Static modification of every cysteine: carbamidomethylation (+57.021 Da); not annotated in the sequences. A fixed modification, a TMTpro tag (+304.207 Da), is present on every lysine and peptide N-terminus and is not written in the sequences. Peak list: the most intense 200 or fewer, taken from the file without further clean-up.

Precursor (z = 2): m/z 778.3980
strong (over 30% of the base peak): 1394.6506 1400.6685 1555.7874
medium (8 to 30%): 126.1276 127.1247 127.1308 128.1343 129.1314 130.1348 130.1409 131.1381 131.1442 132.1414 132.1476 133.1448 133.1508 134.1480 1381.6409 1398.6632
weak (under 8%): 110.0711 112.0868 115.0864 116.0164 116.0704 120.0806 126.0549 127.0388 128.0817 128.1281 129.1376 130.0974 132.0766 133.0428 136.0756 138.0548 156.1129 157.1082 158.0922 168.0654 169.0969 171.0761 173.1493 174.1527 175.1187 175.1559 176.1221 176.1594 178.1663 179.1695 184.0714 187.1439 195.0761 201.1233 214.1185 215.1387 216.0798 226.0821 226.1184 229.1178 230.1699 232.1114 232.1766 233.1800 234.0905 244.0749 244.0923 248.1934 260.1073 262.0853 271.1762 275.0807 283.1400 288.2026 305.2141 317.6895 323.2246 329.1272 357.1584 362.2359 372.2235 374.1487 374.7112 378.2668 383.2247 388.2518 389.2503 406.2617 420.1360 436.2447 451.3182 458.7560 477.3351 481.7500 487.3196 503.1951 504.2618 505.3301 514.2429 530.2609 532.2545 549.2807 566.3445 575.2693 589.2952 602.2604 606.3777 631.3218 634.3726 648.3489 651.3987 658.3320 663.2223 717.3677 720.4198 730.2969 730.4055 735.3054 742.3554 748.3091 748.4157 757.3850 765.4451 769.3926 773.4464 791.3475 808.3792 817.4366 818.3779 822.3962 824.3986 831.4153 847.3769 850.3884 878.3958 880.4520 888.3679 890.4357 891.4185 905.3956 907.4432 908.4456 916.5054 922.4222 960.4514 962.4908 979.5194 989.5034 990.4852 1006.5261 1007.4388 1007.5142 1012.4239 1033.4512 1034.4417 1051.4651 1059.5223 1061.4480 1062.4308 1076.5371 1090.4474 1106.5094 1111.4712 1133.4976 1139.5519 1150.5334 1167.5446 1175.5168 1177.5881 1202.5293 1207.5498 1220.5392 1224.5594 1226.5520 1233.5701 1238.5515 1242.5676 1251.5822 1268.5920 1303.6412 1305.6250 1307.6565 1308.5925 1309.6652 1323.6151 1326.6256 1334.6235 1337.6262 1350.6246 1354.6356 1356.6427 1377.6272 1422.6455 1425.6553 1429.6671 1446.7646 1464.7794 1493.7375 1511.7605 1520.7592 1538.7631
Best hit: TVENCVCTLR
Confidence in the match: near certain, 99%
Bonds covered: 9 of 9
Observed mass: 1554.781 Da
Fragment annotation: 112.0868 = Imm-R-NH3; 126.1276 = reporter; 127.1247 = reporter; 127.1308 = reporter; 128.1281 = reporter; 128.1343 = reporter; 129.1314 = reporter; 129.1376 = reporter; 130.1348 = reporter; 130.1409 = reporter; 131.1381 = reporter; 131.1442 = reporter; 132.1414 = reporter; 132.1476 = reporter; 133.0428 = Imm-C(cam); 133.1448 = reporter; 133.1508 = reporter; 134.1480 = reporter; 157.1082 = y1-H2O; 158.0922 = y1-NH3; 175.1187 = y1; 176.1221 = y1 isotope; 271.1762 = y2-NH3; 288.2026 = y2; 305.2141 = tag ion; 372.2235 = y3-NH3; 378.2668 = a1; 389.2503 = y3; 406.2617 = b1; 477.3351 = a2; 487.3196 = b2-H2O; 505.3301 = b2; 532.2545 = y4-NH3; 549.2807 = y4; 606.3777 = a3; 631.3218 = y5-NH3; 634.3726 = b3; 648.3489 = y5; 720.4198 = a4; 730.4055 = b4-H2O; 748.4157 = b4; 769.3926 = precursor-H2O(2+); 791.3475 = y6-NH3; 808.3792 = y6; 880.4520 = a5; 890.4357 = b5-H2O; 891.4185 = b5-NH3; 905.3956 = y7-NH3; 908.4456 = b5; 922.4222 = y7; 979.5194 = a6; 989.5034 = b6-H2O; 990.4852 = b6-NH3; 1007.5142 = b6; 1033.4512 = y8-H2O; 1034.4417 = y8-NH3; 1051.4651 = y8; 1133.4976 = y9-NH3; 1139.5519 = a7; 1150.5334 = y9; 1167.5446 = b7; 1268.5920 = b8; 1555.7874 = precursor

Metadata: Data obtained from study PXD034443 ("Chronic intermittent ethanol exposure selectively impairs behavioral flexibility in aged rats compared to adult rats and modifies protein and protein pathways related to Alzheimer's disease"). The sample was sourced from Rattus norvegicus. Conditions of this sample: material: hippocampus; time: young adult (8 weeks old at start); tmt mix: ethanol gavage and water gavage rats; fraction: 19. Digestion: trypsin. Tandem mass spectra were obtained on Q Exactive HF.